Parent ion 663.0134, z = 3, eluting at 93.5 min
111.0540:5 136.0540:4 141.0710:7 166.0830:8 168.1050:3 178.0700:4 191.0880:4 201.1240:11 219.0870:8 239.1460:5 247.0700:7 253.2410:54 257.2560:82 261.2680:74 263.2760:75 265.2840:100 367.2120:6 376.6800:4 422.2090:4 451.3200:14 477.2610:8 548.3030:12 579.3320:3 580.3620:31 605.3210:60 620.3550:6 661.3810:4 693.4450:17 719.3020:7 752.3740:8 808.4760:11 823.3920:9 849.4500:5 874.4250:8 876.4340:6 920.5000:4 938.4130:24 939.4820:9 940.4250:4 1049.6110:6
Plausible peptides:
1. [TMTpro]-GDAGM[Oxidation]ADIQDLEK[TMTpro] | near certain
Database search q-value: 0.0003; Stretches of unproven order: G1-D2, M5-A6, I8-Q9
Interpreted peaks:
111.0540 5 ?
136.0540 4 ?
141.0710 7 ?
166.0830 8 ?
168.1050 3 ?
178.0700 4 ?
191.0880 4 ?
201.1240 11 ?
219.0870 8 ?
239.1460 5 ?
247.0700 7 ?
253.2410 54 ?
257.2560 82 ?
261.2680 74 ?
263.2760 75 ?
265.2840 100 ?
367.2120 6 ?
376.6800 4 ?
422.2090 4 ?
451.3200 14 y1
477.2610 8 b2
548.3030 12 b3
579.3320 3 ?
580.3620 31 y2
605.3210 60 b4
620.3550 6 ?
661.3810 4 ?
693.4450 17 y3
719.3020 7 ?
752.3740 8 ?
808.4760 11 y4
823.3920 9 b6
849.4500 5 ?
874.4250 8 b7-CH4SO
876.4340 6 ?
920.5000 4 ?
938.4130 24 b7
939.4820 9 ?
940.4250 4 ?
1049.6110 6 y6

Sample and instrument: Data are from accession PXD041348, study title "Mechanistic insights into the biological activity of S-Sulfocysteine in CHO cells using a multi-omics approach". Material from Cricetulus griseus was analysed. The study examines how S-sulfocysteine, a cysteine derivative used in feeds, is taken up and metabolized by antibody-producing CHO-K1 GS cells during a fed-batch process. Cells fed cysteine or S-sulfocysteine were sampled over culture days for metabolomics and TMT-based proteomics. These runs are high-pH fractions of one TMT-multiplexed day-10 proteome sample. Experimental condition: run type: fraction series; strain: CHO-K1 GS; material: cells; extract: tryptic peptides, high pH reversed-phase fraction; fraction: fraction 1. Digest: trypsin. Mass spectrometer used: timsTOF Pro.